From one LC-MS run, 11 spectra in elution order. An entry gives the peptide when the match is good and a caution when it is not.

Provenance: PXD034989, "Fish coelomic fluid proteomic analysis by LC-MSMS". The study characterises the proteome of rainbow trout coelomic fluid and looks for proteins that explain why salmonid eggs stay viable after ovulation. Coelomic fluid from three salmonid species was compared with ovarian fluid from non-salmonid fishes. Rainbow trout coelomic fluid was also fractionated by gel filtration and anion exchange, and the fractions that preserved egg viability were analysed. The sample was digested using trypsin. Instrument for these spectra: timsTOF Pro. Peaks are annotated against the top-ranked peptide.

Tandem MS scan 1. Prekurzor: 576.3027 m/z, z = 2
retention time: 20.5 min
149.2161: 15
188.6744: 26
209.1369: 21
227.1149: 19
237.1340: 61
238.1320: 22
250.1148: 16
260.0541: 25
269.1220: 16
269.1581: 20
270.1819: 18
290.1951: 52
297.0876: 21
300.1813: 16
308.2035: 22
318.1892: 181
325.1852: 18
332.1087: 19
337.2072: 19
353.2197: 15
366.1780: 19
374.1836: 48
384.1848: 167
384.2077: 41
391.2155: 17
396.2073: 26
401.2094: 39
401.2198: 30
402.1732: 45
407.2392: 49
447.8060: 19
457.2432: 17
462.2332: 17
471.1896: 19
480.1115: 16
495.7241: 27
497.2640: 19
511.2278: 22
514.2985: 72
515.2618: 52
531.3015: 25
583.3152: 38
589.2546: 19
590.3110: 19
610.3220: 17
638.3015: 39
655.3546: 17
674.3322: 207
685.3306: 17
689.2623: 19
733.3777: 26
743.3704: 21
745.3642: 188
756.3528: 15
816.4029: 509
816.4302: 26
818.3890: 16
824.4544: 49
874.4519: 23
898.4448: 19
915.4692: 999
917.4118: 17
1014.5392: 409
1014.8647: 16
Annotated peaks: y(3) +PER 401.2094 | y(4) +L 514.2985 | y(5) +C(cam) 674.3322 | y(6) +A 745.3642 | y(7) +A 816.4029 | y(8) +V 915.4692 | y(9) +V 1014.5392 | b(2) +HV 237.1340 | b(4) +VA 407.2392 | b(6) +AC(cam) 638.3015 | y(3)-NH3 384.1848 | y(4)-NH3 497.2640 | y(8)-NH3 898.4448 | b(3)-H2O 318.1892 | b(7)-H2O 733.3777 | a(2) 209.1369 | a(3) 308.2035 | internal VVA 270.1819
Possible sequences:
* HVVAAC(cam)LPER | 0.99

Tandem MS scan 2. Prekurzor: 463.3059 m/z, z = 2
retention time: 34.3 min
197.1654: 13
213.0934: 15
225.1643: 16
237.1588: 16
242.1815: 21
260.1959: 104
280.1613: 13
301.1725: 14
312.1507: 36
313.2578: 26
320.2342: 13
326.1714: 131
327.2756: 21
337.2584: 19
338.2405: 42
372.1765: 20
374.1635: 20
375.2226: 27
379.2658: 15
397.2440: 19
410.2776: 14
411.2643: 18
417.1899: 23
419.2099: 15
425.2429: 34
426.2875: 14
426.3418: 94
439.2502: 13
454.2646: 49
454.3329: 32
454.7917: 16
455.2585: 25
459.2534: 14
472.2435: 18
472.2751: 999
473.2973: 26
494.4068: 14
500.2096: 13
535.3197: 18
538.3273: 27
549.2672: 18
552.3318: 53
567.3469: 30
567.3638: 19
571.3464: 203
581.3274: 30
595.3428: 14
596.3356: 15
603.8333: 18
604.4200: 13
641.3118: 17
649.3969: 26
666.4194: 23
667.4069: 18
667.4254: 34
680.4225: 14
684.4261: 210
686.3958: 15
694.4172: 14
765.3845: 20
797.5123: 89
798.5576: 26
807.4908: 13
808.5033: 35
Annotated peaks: y(2) +LK 260.1959 | y(3) +D 375.2226 | y(4) +P 472.2751 | y(5) +V 571.3464 | y(6) +L 684.4261 | y(7) +L 797.5123 | b(2) +KL 242.1815 | b(4) +LV 454.3329 | b(6) +PD 666.4194 | y(4)-H2O 454.2646 | y(6)-NH3 667.4069 | b(3)-H2O 337.2584 | b(3)-NH3 338.2405 | b(6)-NH3 649.3969 | a(3) 327.2756 | a(4) 426.3418 | parent-NH3(2+) 454.7917 | internal PDL 326.1714
Possible sequences:
* KLLVPDLK | 0.50
* KILVPDLK | 0.50
The I/L forms fit the peaks equally well.

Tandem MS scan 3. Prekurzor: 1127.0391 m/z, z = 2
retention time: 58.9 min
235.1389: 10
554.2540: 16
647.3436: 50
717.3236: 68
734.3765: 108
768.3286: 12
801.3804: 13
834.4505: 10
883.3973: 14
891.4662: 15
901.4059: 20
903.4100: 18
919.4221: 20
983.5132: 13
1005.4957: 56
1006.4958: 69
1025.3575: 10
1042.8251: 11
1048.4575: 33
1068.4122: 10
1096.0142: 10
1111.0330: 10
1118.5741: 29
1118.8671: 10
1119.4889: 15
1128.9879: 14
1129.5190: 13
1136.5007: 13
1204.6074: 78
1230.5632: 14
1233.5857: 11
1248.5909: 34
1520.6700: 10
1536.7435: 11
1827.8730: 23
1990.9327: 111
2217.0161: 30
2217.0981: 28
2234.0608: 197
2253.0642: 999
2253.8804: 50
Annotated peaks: y(6) 647.3436 | y(7) +S 734.3765 | y(12) 1204.6074 | b(4) 554.2540 | b(5) +Y 717.3236 | b(7) +TT 919.4221 | b(8) +E 1048.4575 | b(10) +SI 1248.5909 | b(7)-H2O 901.4059 | b(10)-H2O 1230.5632
Possible sequences:
* YVYQYTTESINGVSGTSNLR via the M+1 peak | 0.90

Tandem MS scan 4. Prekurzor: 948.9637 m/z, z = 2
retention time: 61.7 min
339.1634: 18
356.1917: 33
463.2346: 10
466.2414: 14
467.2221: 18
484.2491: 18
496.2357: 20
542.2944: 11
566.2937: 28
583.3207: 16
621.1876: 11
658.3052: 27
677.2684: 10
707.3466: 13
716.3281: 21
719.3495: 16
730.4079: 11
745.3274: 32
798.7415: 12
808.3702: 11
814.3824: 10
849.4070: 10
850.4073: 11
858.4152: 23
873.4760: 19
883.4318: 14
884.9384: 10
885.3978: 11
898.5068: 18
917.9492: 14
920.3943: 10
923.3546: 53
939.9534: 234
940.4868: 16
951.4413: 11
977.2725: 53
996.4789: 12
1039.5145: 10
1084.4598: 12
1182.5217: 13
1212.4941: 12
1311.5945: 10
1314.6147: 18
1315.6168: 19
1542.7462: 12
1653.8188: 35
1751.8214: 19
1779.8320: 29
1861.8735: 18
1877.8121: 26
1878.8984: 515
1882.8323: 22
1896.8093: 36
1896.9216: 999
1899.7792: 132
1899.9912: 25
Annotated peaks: y(4) 496.2357 | y(8) 996.4789 | y(11) +FNG 1314.6147 | y(12)(2+) +V 707.3466 | y(15)(2+) +NIQ 884.9384 | b(3) +QNI 356.1917 | b(4) +Q 484.2491 | b(5) +V 583.3207 | y(15)-NH3 1751.8214 | b(3)-NH3 339.1634 | b(4)-H2O 466.2414 | b(4)-NH3 467.2221 | b(5)-NH3 566.2937 | b(8)-H2O 883.4318 | parent-H2O(2+) 939.9534 | parent 1896.9216 | y(11) 13C 1315.6168
Possible sequences:
* QNIQVFNGHLSYSDFK | 0.90

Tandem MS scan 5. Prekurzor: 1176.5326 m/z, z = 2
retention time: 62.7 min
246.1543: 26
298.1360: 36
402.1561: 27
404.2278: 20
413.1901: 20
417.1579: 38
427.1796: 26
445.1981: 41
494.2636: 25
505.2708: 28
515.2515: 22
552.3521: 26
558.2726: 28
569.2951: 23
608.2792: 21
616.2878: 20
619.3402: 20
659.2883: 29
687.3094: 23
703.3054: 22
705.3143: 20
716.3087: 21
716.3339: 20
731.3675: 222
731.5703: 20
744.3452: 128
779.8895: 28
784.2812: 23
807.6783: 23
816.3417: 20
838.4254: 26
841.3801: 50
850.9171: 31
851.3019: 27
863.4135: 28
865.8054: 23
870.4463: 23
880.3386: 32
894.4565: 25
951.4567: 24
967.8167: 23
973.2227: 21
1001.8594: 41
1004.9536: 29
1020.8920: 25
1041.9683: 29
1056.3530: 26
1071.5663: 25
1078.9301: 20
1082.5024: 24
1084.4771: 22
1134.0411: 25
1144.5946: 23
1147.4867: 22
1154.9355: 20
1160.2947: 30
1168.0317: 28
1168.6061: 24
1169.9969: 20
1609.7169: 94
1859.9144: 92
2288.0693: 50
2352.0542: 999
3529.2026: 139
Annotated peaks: y(2) +AR 246.1543 | y(4) +SA 404.2278 | y(5) +T 505.2708 | y(7) +PE 731.3675 | b(4) 445.1981 | b(5) +I 558.2726 | b(7) +DA 744.3452 | b(8) +P 841.3801 | b(3)-H2O 298.1360 | b(4)-H2O 427.1796 | parent-NH3(2+) 1168.0317 | parent 2352.0542
Possible sequences:
* SVEEIDAPVSM(ox)ANMMPETSAAR | 0.40
* SVEEIDAPVSMANM(ox)MPETSAAR | 0.30
* SVEEIDAPVSMANMM(ox)PETSAAR | 0.20
The fragments leave the site open.

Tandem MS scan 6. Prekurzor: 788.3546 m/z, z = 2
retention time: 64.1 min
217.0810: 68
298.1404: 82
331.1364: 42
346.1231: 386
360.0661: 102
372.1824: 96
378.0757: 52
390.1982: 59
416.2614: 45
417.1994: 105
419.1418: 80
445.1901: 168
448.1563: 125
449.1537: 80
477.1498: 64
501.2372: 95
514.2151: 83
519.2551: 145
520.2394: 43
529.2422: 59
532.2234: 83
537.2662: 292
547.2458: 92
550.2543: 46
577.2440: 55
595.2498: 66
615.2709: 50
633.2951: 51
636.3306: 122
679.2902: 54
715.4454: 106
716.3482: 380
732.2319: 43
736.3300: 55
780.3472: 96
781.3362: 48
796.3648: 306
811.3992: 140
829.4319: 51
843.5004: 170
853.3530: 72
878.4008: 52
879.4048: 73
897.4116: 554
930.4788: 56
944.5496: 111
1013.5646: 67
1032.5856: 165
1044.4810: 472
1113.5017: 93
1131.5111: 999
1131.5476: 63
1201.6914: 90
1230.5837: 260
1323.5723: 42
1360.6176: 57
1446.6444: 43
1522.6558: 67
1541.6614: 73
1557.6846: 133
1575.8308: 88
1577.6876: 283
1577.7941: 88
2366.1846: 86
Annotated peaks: y(3) +ENK 390.1982 | y(4) +F 537.2662 | y(5) +V 636.3306 | y(6) +C(cam) 796.3648 | y(7) +T 897.4116 | y(8) +F 1044.4810 | y(9) +S 1131.5111 | y(10) +V 1230.5837 | b(2) +SE 217.0810 | b(3) +E 346.1231 | b(4) +V 445.1901 | b(5) +S 532.2234 | b(6) +F 679.2902 | b(7) +T 780.3472 | y(3)-H2O 372.1824 | y(4)-H2O 519.2551 | y(4)-NH3 520.2394 | y(7)-H2O 879.4048 | y(9)-H2O 1113.5017 | y(12)-NH3(2+) 736.3300 | b(5)-H2O 514.2151 | a(4) 417.1994
Possible sequences:
* SEEVSFTC(cam)VFENK | 0.99

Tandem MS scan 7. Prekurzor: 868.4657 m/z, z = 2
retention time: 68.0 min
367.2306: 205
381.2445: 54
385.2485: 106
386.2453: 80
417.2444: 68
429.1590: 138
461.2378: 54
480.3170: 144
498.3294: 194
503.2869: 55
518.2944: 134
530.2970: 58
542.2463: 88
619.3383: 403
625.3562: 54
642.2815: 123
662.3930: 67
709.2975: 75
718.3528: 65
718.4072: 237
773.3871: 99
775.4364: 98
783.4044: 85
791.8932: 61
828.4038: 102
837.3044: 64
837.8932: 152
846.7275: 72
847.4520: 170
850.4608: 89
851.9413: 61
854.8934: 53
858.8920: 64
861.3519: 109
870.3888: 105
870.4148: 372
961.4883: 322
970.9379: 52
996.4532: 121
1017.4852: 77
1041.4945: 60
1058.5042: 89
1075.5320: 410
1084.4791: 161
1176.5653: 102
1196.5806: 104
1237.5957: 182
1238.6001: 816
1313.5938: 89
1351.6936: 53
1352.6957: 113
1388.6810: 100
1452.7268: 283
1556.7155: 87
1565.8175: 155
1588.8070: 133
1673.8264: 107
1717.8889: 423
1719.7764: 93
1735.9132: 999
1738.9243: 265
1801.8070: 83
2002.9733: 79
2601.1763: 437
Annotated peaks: y(3) +EIR 417.2444 | y(4) +T 518.2944 | y(5) +T 619.3383 | y(6) +V 718.4072 | y(7) +E 847.4520 | y(8) +N 961.4883 | y(9) +N 1075.5320 | y(10) +Y 1238.6001 | y(11) +L 1351.6936 | y(12) +T 1452.7268 | y(13) +L 1565.8175 | y(13)(2+) 783.4044 | b(4) 385.2485 | b(5) +L 498.3294 | b(7) +YN 775.4364 | y(9)-NH3 1058.5042 | y(12)-NH3(2+) 718.3528 | b(4)-H2O 367.2306 | b(5)-H2O 480.3170 | parent 1735.9132
Possible sequences:
* VALTLYNNEVTTEIR | 0.99

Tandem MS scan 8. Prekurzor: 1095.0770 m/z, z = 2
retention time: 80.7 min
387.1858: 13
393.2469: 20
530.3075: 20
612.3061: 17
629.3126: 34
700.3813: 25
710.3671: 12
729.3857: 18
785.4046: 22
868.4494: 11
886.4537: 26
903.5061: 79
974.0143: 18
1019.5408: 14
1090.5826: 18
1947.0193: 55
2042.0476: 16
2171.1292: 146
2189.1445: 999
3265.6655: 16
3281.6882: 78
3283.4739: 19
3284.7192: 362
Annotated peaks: y(3) +FVK 393.2469 | y(4) +H 530.3075 | y(7) +PYL 903.5061 | y(18) 1947.0193 | y(18)(2+) 974.0143 | b(6) 629.3126 | b(8) +VG 785.4046 | b(9) +T 886.4537 | b(7)-H2O 710.3671 | parent 2189.1445
Possible sequences:
* EILTGDVGTTIADPYLHFVK | 0.90

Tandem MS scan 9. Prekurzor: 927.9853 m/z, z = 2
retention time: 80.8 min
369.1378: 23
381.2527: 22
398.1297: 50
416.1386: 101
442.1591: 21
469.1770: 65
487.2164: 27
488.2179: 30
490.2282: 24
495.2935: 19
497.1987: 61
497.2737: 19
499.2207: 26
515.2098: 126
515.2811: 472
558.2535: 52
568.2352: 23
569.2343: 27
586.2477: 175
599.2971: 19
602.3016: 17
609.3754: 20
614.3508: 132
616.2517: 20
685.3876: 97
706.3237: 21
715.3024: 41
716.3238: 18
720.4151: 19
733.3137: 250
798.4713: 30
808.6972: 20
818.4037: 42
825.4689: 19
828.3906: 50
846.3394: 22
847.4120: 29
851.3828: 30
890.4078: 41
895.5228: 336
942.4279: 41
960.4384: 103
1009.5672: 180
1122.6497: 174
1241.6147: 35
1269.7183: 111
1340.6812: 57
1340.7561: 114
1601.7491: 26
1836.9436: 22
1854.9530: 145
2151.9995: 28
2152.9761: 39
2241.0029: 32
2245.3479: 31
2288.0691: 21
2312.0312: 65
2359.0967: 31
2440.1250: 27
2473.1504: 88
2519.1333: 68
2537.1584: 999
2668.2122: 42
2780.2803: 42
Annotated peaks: y(5) 515.2811 | y(6) +V 614.3508 | y(7) +A 685.3876 | y(8) +L 798.4713 | y(9) +P 895.5228 | y(10) +N 1009.5672 | y(11) +I 1122.6497 | y(12) +F 1269.7183 | y(13) +A 1340.7561 | y(14)(2+) +V 720.4151 | b(5) 416.1386 | b(6) +V 515.2098 | b(7) +A 586.2477 | b(8) +F 733.3137 | b(10) +IN 960.4384 | b(13) +PLA 1241.6147 | b(14) +V 1340.6812 | y(5)-H2O 497.2737 | b(5)-H2O 398.1297 | b(6)-H2O 497.1987 | b(7)-H2O 568.2352 | b(8)-H2O 715.3024 | b(9)-H2O 828.3906 | b(10)-H2O 942.4279 | a(6) 487.2164 | a(7) 558.2535 | parent 1854.9530
Possible sequences:
* DGAGDVAFINPLAVPAAEK | 0.99

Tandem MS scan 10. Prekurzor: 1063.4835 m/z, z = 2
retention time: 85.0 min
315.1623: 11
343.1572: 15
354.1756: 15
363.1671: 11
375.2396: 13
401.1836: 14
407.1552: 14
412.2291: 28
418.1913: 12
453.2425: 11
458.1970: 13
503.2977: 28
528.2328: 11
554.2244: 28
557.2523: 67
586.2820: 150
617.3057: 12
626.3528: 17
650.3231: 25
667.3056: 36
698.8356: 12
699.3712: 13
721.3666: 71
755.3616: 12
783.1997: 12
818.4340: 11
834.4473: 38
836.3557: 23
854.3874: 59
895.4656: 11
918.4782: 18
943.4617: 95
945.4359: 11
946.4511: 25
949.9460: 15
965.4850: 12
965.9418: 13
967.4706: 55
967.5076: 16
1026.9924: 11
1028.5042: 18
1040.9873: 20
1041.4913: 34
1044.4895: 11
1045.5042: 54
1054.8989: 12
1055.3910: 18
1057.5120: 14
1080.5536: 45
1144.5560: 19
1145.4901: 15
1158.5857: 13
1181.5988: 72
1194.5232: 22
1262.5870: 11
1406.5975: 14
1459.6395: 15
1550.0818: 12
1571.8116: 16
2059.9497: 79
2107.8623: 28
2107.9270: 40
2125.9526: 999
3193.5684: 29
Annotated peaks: y(3) +SLR 375.2396 | y(4) +Q 503.2977 | y(5) +M(ox) 650.3231 | y(6) +A 721.3666 | y(7) +I 834.4473 | y(9) +YM(ox) 1144.5560 | y(12) +GEE 1459.6395 | b(3) +YQD 407.1552 | b(4) +F 554.2244 | b(5) +L 667.3056 | b(9) 1145.4901 | y(9)-CH4SO 1080.5536 | b(7)-NH3 836.3557 | parent 2125.9526
Possible sequences:
* YQDFLGEEYM(ox)IAM(ox)QSLR | 0.90

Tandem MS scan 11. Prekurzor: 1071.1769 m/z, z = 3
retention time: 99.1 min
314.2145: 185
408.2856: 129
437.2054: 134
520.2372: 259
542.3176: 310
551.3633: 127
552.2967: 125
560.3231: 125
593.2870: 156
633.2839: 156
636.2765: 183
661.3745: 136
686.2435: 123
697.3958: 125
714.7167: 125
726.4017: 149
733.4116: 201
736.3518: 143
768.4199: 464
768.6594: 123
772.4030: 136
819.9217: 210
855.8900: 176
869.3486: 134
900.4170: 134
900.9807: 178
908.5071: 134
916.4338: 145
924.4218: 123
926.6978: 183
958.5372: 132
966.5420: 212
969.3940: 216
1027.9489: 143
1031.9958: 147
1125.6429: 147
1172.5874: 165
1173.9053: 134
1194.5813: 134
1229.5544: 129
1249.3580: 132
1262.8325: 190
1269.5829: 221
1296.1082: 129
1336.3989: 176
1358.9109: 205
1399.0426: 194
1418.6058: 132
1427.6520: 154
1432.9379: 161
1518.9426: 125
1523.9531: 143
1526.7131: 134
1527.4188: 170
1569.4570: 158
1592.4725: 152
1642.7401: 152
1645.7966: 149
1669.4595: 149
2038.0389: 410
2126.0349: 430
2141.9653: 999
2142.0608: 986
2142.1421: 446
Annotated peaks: y(5) 636.2765 | y(8) +TTM 969.3940 | b(5) 542.3176 | b(9) 966.5420 | b(20)-H2O 2126.0349
Possible sequences:
* VIVTEVDPINALQAAMEGYEVTTMEEAC(cam)K | 0.60